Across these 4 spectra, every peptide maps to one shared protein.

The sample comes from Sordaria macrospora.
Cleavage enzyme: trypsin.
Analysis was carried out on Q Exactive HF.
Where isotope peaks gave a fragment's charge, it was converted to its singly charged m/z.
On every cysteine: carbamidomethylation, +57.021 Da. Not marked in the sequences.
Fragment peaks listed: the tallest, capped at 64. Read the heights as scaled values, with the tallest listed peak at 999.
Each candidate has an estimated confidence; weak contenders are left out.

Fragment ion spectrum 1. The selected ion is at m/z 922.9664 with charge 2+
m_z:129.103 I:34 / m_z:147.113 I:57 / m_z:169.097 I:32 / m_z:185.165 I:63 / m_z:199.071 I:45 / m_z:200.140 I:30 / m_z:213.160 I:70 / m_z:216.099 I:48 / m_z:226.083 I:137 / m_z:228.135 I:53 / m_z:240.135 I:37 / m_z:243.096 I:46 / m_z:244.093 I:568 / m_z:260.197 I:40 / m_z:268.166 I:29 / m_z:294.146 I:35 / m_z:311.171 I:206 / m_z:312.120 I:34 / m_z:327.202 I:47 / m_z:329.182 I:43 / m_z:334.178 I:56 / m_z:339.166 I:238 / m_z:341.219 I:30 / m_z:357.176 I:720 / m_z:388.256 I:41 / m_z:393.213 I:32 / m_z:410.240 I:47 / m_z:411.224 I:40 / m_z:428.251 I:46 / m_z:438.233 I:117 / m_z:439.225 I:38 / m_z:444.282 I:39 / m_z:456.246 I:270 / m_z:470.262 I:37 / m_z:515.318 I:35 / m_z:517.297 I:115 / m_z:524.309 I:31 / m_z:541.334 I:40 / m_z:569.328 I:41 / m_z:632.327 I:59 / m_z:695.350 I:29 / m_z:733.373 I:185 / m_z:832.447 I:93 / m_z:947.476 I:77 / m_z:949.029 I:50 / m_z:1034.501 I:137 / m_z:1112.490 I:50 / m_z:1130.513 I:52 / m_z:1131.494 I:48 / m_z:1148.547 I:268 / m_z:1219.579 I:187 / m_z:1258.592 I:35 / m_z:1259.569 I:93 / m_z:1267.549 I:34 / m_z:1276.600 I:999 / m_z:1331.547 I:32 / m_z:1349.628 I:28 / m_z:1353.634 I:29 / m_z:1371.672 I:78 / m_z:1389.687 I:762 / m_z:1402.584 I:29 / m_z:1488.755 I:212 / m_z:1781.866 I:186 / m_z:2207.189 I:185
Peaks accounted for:
| m/z | ion |
|---|---|
| 147.113 | y_1 |
| 260.197 | y_2 |
| 388.256 | y_3 |
| 517.297 | y_4 |
| 632.327 | y_5 |
| 733.373 | y_6 |
| 832.447 | y_7 |
| 947.476 | y_8 |
| 1034.501 | y_9 |
| 1148.547 | y_10 |
| 1219.579 | y_11 |
| 1276.600 | y_12 |
| 1389.687 | y_13 |
| 695.350 | y_13^2 |
| 1488.755 | y_14 |
| 244.093 | b_2 |
| 357.176 | b_3 |
| 456.246 | b_4 |
| 569.328 | b_5 |
| 129.103 | y_1-H2O |
| 1258.592 | y_12-H2O |
| 1259.569 | y_12-NH3 |
| 1371.672 | y_13-H2O |
| 226.083 | b_2-H2O |
| 339.166 | b_3-H2O |
| 438.233 | b_4-H2O |
| 216.099 | a_2 |
| 329.182 | a_3 |
| 428.251 | a_4 |
| 541.334 | a_5 |
| 185.165 | int(IV-CO) |
| 200.140 | int(NI-CO) |
| 213.160 | int(IV) |
| 228.135 | int(NI) |
| 327.202 | int(NIV) |
| 341.219 | int(VLGA) |
Sequences that fit:
1) ENIVLGANSDVTDEQIK	99%

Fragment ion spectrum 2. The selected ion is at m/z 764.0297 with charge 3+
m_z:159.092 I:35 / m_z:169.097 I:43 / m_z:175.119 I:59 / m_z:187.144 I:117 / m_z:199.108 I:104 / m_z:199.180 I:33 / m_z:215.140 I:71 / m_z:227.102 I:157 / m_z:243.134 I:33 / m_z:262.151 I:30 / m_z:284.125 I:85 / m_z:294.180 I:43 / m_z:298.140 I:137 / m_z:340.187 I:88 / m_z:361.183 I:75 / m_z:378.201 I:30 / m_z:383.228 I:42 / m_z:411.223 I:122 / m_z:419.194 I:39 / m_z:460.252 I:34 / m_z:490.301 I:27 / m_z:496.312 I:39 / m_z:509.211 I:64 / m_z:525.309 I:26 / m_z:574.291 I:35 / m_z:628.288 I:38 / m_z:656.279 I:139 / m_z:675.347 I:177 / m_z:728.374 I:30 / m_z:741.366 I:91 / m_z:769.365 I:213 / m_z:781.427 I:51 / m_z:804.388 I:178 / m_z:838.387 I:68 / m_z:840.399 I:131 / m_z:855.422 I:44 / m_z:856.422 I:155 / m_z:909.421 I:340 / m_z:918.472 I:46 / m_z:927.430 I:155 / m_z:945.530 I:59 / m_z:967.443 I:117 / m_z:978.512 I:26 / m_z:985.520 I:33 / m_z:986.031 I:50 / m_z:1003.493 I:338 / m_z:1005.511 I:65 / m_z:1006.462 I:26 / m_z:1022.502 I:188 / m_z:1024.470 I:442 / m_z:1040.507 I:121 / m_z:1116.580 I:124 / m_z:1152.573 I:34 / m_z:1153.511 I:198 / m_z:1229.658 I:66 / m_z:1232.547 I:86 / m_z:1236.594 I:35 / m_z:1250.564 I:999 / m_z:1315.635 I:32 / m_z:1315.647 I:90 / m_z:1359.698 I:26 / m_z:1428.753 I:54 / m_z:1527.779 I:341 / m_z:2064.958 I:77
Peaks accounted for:
| m/z | ion |
|---|---|
| 175.119 | y_1 |
| 361.183 | y_3 |
| 460.252 | y_4 |
| 574.291 | y_5 |
| 675.347 | y_6 |
| 804.388 | y_7 |
| 967.443 | y_8 |
| 1024.470 | y_9 |
| 1153.511 | y_10 |
| 1250.564 | y_11 |
| 509.211 | b_5 |
| 656.279 | b_6 |
| 769.365 | b_7 |
| 840.399 | b_8 |
| 927.430 | b_9 |
| 1040.507 | b_10 |
| 1006.462 | y_9-H2O |
| 1232.547 | y_11-H2O |
| 909.421 | b_9-H2O |
| 1022.502 | b_10-H2O |
| 628.288 | a_6 |
| 741.366 | a_7 |
| 199.108 | int(PE-CO) |
| 227.102 | int(PE) |
| 284.125 | int(PEG) |
| 340.187 | int(LPE) |
Sequences that fit:
1) ANAHDFIASLPEGYETNVGER	99%

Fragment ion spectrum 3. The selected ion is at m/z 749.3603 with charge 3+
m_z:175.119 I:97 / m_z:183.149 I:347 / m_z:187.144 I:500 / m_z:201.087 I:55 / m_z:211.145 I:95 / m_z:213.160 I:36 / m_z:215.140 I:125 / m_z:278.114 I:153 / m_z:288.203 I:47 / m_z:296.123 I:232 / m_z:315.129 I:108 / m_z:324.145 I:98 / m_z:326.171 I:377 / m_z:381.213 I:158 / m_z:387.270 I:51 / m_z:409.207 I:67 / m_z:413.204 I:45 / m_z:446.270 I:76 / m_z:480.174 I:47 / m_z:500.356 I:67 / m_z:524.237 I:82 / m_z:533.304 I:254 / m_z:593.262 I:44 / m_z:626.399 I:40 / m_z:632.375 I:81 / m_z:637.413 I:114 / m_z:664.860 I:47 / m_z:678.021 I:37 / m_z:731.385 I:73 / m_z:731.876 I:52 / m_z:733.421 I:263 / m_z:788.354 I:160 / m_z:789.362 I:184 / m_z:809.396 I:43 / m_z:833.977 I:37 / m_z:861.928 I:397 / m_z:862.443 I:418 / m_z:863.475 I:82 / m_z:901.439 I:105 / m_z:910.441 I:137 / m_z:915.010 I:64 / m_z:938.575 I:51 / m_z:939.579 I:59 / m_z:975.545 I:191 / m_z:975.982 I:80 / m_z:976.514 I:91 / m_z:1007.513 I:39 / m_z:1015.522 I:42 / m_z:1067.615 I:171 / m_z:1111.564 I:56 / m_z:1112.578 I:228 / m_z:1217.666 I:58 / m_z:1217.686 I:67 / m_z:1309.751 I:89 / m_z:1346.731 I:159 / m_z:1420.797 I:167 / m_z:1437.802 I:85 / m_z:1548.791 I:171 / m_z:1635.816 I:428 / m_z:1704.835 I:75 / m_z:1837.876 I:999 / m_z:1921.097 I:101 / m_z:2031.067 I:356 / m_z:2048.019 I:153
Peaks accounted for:
| m/z | ion |
|---|---|
| 175.119 | y_1 |
| 288.203 | y_2 |
| 446.270 | y_4 |
| 533.304 | y_5 |
| 632.375 | y_6 |
| 733.421 | y_7 |
| 975.545 | y_9 |
| 1217.686 | y_12 |
| 1346.731 | y_13 |
| 731.385 | y_14^2 |
| 1548.791 | y_15 |
| 1635.816 | y_16 |
| 861.928 | y_17^2 |
| 1837.876 | y_18 |
| 975.982 | y_19^2 |
| 2048.019 | y_20 |
| 296.123 | b_3 |
| 409.207 | b_4 |
| 524.237 | b_5 |
| 664.860 | y_13-H2O^2 |
| 809.396 | y_16-H2O^2 |
| 1704.835 | y_17-H2O |
| 910.441 | y_18-H2O^2 |
| 278.114 | b_3-H2O |
| 593.262 | b_6-H2O |
| 381.213 | a_4 |
| 183.149 | int(PI-CO) |
| 187.144 | int(TI-CO) |
| 211.145 | int(PI) |
| 215.140 | int(TI) |
| 326.171 | int(PID) |
| 413.204 | int(SPID) |
Sequences that fit:
1) [Gln->pyro-Glu]-QSPIDSSSDEGGKLETVSGTIR	90%

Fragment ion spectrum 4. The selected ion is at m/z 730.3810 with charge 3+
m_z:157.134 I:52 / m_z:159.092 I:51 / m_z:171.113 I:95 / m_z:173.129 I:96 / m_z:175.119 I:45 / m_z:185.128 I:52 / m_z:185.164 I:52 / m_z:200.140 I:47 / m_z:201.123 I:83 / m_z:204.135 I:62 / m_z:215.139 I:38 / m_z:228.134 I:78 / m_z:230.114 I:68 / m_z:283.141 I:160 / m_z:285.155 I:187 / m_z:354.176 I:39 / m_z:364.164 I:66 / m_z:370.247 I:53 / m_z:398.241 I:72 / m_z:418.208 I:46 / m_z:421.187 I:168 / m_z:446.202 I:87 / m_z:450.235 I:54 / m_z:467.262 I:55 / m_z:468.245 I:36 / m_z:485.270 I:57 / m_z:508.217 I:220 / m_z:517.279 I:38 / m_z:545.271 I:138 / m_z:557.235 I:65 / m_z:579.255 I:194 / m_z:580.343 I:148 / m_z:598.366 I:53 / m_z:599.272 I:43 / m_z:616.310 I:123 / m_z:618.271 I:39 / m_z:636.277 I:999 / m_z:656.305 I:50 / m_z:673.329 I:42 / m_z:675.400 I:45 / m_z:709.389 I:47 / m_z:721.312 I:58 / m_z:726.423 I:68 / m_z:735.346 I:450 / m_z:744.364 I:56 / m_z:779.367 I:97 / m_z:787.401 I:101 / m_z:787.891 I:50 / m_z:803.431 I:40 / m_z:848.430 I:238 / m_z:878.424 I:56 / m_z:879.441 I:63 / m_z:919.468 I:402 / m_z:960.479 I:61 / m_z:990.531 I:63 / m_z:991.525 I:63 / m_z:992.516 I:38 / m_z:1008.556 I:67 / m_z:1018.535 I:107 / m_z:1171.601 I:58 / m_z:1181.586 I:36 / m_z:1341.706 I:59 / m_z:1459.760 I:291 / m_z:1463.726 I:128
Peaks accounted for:
| m/z | ion |
|---|---|
| 204.135 | y_2 |
| 364.164 | y_3 |
| 421.187 | y_4 |
| 508.217 | y_5 |
| 579.255 | y_6 |
| 636.277 | y_7 |
| 735.346 | y_8 |
| 848.430 | y_9 |
| 919.468 | y_10 |
| 1018.535 | y_11 |
| 1181.586 | y_12 |
| 1463.726 | y_15 |
| 171.113 | b_2 |
| 285.155 | b_3 |
| 398.241 | b_4 |
| 485.270 | b_5 |
| 598.366 | b_6 |
| 726.423 | b_7 |
| 1008.556 | b_10 |
| 1171.601 | b_11 |
| 1341.706 | b_13 |
| 618.271 | y_7-H2O |
| 787.401 | y_16-H2O^2 |
| 787.891 | y_16-NH3^2 |
| 467.262 | b_5-H2O |
| 468.245 | b_5-NH3 |
| 580.343 | b_6-H2O |
| 709.389 | b_7-NH3 |
| 990.531 | b_10-H2O |
| 991.525 | b_10-NH3 |
| 370.247 | a_4 |
| 157.134 | int(AL-CO) |
| 173.129 | int(LS-CO) |
| 185.128 | int(AL) |
| 200.140 | int(LN-CO) |
| 201.123 | int(LS) |
| 228.134 | int(LN) |
| 283.141 | int(QPG) |
| 446.202 | int(PGQY) |
| 545.271 | int(PGQYV) |
| 616.310 | int(PGQYVA) |
Sequences that fit:
1) GLNLSIQPGQYVALVGASGCGK	99%

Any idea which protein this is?
Leptomycin B resistance protein pmd1 (SMACR_02009, A0A8S8ZYI5).

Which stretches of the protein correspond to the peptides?
QSPIDSSSDEGGKLETVSGTIR (409-430), ANAHDFIASLPEGYETNVGER (553-573), GLNLSIQPGQYVALVGASGCGK (1120-1141), ENIVLGANSDVTDEQIK (1194-1210).

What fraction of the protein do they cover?
82 of 1343 residues, which is 6%.